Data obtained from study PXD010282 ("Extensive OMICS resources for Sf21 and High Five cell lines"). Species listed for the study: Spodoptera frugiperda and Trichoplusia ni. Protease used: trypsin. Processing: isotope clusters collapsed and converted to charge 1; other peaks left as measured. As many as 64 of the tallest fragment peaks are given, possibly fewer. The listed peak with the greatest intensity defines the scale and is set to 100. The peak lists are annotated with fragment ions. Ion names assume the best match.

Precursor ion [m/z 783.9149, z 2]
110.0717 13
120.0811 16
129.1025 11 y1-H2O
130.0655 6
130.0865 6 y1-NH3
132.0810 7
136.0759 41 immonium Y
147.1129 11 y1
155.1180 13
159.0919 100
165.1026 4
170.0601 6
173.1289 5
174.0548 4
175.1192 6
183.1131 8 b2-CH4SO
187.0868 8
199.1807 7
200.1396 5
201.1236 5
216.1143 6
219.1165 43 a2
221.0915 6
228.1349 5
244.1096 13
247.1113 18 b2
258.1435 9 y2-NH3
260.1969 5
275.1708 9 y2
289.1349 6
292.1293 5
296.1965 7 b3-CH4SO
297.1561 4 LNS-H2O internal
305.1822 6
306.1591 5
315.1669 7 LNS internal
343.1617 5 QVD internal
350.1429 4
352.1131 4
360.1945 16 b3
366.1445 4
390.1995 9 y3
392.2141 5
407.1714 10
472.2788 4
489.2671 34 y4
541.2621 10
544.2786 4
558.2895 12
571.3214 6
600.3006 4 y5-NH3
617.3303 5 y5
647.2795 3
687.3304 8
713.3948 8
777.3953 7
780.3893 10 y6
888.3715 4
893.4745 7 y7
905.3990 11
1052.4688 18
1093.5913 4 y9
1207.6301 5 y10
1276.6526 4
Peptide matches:
- M(ox)VLNSLLYQVDQK (almost certain)
Elemental formula: C69H115N17O22S; Error: +1.9 ppm; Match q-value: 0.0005